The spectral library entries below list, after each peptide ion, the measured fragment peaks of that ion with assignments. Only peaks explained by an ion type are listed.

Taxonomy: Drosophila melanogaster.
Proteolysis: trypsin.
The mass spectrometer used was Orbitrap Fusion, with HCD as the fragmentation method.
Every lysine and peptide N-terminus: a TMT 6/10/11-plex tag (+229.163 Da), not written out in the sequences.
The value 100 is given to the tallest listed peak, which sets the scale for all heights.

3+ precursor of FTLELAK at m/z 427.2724
157.134 3 internal LA-CO
185.128 1 internal LA
197.128 4 internal TL-H2O
215.139 4 internal TL
230.170 34 intact tag
349.243 12 a(1)+
359.249 2 y(1)-NH3+
376.275 68 y(1)+
377.238 34 b(1)+
447.312 100 y(2)+
450.291 14 a(2)+
460.275 15 b(2)-H2O+
478.286 81 b(2)+
560.397 27 y(3)+
563.375 17 a(3)+
573.360 8 b(3)-H2O+
591.370 47 b(3)+
671.429 5 y(4)-H2O+
689.439 5 y(4)+
692.418 18 a(4)+
702.402 1 b(4)-H2O+
720.413 56 b(4)+
833.497 2 b(5)+
Est. probability: 98%

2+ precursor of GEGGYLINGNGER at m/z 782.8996
136.076 7 Imm-Y
158.092 14 y(1)-NH3+
172.072 7 internal NG
175.119 55 y(1)+
187.071 5 internal EG
230.170 47 intact tag
259.197 8 a(1)+
278.113 4 internal GGY
287.135 4 y(2)-NH3+
287.191 19 b(1)+
344.156 10 y(3)-NH3+
361.183 10 y(3)+
388.239 24 a(2)+
391.197 5 internal GGYL
416.234 29 b(2)+
458.199 15 y(4)-NH3+
473.255 10 b(3)+
475.226 6 y(4)+
502.282 6 a(4)+
515.221 6 y(5)-NH3+
530.277 31 b(4)+
532.247 18 y(5)+
629.263 17 y(6)-NH3+
646.290 19 y(6)+
665.345 44 a(5)+
693.340 100 b(5)+
742.347 3 y(7)-NH3+
759.374 15 y(7)+
773.894 13 prec-H2O++
774.389 24 prec-NH3++
778.430 24 a(6)+
806.424 98 b(6)+
872.458 14 y(8)+
891.514 7 a(7)+
919.509 33 b(7)+
1033.551 18 b(8)+
1035.521 6 y(9)+
1090.573 6 b(9)+
1092.543 9 y(10)+
1132.540 4 y(11)-NH3+
1149.564 40 y(11)+
1204.615 6 b(10)+
1278.607 10 y(12)+
Est. probability: 99%